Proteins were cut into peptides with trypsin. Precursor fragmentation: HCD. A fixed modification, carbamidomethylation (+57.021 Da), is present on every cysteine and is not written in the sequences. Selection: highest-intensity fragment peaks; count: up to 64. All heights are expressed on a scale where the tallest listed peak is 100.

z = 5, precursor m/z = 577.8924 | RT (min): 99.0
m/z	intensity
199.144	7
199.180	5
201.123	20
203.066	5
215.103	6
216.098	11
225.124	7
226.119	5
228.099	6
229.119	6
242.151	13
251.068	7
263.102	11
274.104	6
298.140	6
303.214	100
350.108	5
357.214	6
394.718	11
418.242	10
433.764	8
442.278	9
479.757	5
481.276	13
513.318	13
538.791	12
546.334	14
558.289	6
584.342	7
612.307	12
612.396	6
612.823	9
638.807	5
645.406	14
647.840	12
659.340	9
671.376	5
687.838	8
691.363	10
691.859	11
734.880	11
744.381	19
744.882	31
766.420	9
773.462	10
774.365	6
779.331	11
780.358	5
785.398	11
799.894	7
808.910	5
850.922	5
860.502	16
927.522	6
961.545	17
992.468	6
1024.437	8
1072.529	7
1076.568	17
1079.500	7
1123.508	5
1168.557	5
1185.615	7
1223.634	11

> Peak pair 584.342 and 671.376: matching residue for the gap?
The spacing of 87.034 matches serine (S), whose residue mass is 87.032.

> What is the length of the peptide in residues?
Residues: 26.

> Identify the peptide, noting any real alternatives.
- LKDLNSQADSLMTSSAFDTSQVKDKR (99%)

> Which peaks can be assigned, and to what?
303.21 = y2, 418.24 = y3, 546.33 = y4, 645.41 = y5, 773.46 = y6, 860.50 = y7, 961.55 = y8, 481.28 = y8++, 1076.57 = y9, 538.79 = y9++, 1223.63 = y10, 647.84 = y11++, 691.36 = y12++, 734.88 = y13++, 785.40 = y14++, 850.92 = y15++, 357.21 = b3, 584.34 = b5, 671.38 = b6, 1072.53 = b10, 1185.62 = b11, 201.12 = internal SL, 203.07 = internal DS, 216.10 = internal SQ, 229.12 = internal DL, 263.10 = internal FD, 274.10 = internal ADS, 691.86 = y12++ 13C

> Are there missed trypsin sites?
3, C-terminal to K2, K23 and K25.